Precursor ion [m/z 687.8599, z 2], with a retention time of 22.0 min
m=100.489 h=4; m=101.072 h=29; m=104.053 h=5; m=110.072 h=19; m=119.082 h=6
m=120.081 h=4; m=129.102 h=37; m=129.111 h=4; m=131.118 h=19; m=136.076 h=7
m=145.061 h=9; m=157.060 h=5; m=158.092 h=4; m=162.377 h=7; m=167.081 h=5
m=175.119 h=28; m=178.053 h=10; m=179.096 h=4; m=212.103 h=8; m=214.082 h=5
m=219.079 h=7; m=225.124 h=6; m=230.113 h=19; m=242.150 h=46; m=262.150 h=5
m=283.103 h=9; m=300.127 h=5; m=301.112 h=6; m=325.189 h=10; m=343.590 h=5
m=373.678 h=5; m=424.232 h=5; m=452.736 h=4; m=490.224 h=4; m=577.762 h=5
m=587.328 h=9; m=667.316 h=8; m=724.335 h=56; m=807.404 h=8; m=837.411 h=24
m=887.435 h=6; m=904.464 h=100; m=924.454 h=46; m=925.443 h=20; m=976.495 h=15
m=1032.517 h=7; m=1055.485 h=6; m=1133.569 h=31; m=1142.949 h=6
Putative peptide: IQTQPGYANNLR 99%
Calculated mass: 1373.7052 Da; Bonds covered: 6 of 11
Ion assignments:
m=100.489 h=4 (none); m=101.072 h=29 (immonium Q); m=104.053 h=5 (none); m=110.072 h=19 (none); m=119.082 h=6 (none)
m=120.081 h=4 (none); m=129.102 h=37 (none); m=129.111 h=4 (none); m=131.118 h=19 (none); m=136.076 h=7 (immonium Y)
m=145.061 h=9 (none); m=157.060 h=5 (none); m=158.092 h=4 (y1-NH3); m=162.377 h=7 (none); m=167.081 h=5 (none)
m=175.119 h=28 (y1); m=178.053 h=10 (none); m=179.096 h=4 (none); m=212.103 h=8 (none); m=214.082 h=5 (none)
m=219.079 h=7 (none); m=225.124 h=6 (b2-NH3); m=230.113 h=19 (none); m=242.150 h=46 (b2); m=262.150 h=5 (none)
m=283.103 h=9 (none); m=300.127 h=5 (int(ANN)); m=301.112 h=6 (none); m=325.189 h=10 (b3-H2O); m=343.590 h=5 (none)
m=373.678 h=5 (none); m=424.232 h=5 (none); m=452.736 h=4 (y8²⁺); m=490.224 h=4 (none); m=577.762 h=5 (none)
m=587.328 h=9 (y5); m=667.316 h=8 (none); m=724.335 h=56 (none); m=807.404 h=8 (y7); m=837.411 h=24 (none)
m=887.435 h=6 (y8-NH3); m=904.464 h=100 (y8); m=924.454 h=46 (none); m=925.443 h=20 (none); m=976.495 h=15 (none)
m=1032.517 h=7 (y9); m=1055.485 h=6 (none); m=1133.569 h=31 (y10); m=1142.949 h=6 (none)

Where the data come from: The sample material stems from Salmo salar. Conditions of this sample: material: skin mucus; time: 7 weeks of feeding. Protease: trypsin. Precursors were fragmented using HCD; instrument: Q Exactive.